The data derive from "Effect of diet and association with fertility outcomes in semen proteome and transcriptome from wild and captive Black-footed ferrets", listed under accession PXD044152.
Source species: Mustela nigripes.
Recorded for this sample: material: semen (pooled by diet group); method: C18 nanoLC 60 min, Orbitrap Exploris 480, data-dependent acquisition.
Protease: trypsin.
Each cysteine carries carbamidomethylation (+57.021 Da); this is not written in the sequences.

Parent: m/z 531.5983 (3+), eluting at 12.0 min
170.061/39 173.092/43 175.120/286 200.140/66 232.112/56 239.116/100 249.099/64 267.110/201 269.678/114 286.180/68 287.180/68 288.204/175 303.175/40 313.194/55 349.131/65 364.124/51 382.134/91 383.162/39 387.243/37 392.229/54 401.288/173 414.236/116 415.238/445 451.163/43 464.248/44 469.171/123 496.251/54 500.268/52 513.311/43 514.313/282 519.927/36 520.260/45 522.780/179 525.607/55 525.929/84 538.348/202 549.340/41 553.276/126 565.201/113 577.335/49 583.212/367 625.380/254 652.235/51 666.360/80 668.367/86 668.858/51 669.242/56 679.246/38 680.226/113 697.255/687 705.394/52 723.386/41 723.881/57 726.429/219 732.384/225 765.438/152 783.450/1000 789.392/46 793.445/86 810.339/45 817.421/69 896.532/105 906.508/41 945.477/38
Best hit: HEDSNNLGTSHLLR - near certain
Chemical formula: C65H105N23O24
Cleavages seen: 12 of 13
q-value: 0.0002
Fragment matches:
170.061/39 [none] 173.092/43 [none] 175.120/286 [y1] 200.140/66 [none] 232.112/56 [none] 239.116/100 [a2] 249.099/64 [b2-H2O] 267.110/201 [b2] 269.678/114 [y4++] 286.180/68 [none] 287.180/68 [none] 288.204/175 [y2] 303.175/40 [none] 313.194/55 [y5++] 349.131/65 [b6++] 364.124/51 [b3-H2O] 382.134/91 [b3] 383.162/39 [none] 387.243/37 [none] 392.229/54 [y7++] 401.288/173 [y3] 414.236/116 [none] 415.238/445 [none] 451.163/43 [b4-H2O] 464.248/44 [none] 469.171/123 [b4] 496.251/54 [none] 500.268/52 [none] 513.311/43 [none] 514.313/282 [none] 519.927/36 [none] 520.260/45 [none] 522.780/179 [none] 525.607/55 [none] 525.929/84 [precursor-NH3+++] 538.348/202 [y4] 549.340/41 [none] 553.276/126 [none] 565.201/113 [b5-H2O] 577.335/49 [none] 583.212/367 [b5] 625.380/254 [y5] 652.235/51 [none] 666.360/80 [none] 668.367/86 [none] 668.858/51 [none] 669.242/56 [none] 679.246/38 [b6-H2O] 680.226/113 [b6-NH3] 697.255/687 [b6] 705.394/52 [none] 723.386/41 [none] 723.881/57 [none] 726.429/219 [y6] 732.384/225 [none] 765.438/152 [y7-H2O] 783.450/1000 [y7] 789.392/46 [none] 793.445/86 [none] 810.339/45 [b7] 817.421/69 [none] 896.532/105 [y8] 906.508/41 [none] 945.477/38 [none]